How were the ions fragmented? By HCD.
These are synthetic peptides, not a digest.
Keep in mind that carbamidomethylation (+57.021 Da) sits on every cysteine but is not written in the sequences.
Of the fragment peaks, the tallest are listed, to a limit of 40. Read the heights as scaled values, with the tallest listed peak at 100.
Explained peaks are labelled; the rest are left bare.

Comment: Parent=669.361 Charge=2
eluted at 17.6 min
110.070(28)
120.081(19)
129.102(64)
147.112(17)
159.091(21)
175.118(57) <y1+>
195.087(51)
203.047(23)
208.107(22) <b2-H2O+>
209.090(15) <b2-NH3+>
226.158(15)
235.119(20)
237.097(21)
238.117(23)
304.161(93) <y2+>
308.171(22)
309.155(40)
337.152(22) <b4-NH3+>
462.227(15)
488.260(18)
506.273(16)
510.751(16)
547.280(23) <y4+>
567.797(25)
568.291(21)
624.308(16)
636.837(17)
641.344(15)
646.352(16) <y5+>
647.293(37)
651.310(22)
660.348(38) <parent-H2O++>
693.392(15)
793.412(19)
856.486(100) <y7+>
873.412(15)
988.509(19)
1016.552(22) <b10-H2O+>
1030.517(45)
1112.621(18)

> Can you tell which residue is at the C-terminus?
It is arginine (R).

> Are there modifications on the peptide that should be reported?
None.

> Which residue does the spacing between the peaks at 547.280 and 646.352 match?
The gap equals 99.072 and corresponds to valine (V), which has a residue mass of 99.068.

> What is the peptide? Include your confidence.
QPGAQPLVKDER [99%]

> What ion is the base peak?
What appears at m/z 856.486 is y7+, namely the last 7 residues (PLVKDER), charge 1+.

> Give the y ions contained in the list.
y1, y2, y4, y5 and y7.

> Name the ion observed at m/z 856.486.
m/z 856.486 is assigned as y7+, that is, the last 7 residues (PLVKDER), charge 1+.